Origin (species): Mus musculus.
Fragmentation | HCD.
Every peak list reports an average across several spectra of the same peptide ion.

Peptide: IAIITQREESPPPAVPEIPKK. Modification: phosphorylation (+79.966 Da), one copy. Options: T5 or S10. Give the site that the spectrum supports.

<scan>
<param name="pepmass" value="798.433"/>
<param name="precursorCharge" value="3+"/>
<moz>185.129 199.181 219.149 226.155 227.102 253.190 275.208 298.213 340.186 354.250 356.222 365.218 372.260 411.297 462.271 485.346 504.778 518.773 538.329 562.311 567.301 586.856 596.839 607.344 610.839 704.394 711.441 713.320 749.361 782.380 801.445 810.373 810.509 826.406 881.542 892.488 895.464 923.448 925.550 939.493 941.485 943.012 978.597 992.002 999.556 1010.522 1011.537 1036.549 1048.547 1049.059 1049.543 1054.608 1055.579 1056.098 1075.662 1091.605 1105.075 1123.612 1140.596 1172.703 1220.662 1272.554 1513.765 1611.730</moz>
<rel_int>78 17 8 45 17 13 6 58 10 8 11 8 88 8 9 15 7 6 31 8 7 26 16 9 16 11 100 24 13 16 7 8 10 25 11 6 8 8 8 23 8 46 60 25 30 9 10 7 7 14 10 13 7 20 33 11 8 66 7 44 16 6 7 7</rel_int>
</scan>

Assigned site S10: IAIITQREES(+79.97)PPPAVPEIPKK. Supporting ion data: b8 at 925.550 and y16++ at 941.485. Fit: S10, not T5.

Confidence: confident
What each peak is:
mz,ion
711.441,y6
372.260,y3
185.129,b2
1123.612,b10-H3PO4
978.597,y9
298.213,b3
943.012,y17-H3PO4++
226.155,int PK
1172.703,y11
538.329,y10++
999.556,y18-H3PO4++
586.856,y11++
992.002,y17++
1056.098,y19-H3PO4++
227.102,int PE
610.839,b11-H3PO4++
1220.662,b11-H3PO4
485.346,y4
1049.059,y18++ 13C
881.542,y8
356.222,y6++
810.509,y7
340.186,int PEI
607.344,int PAVPEI
462.271,int PPPAV
365.218,int PPAV
925.550,b8
1105.075,y19++
941.485,y16++
411.297,b4
354.250,y3-H2O
562.311,b10-H3PO4++
1140.596,y20++
1048.547,y18++
892.488,y16-H3PO4++
275.208,y2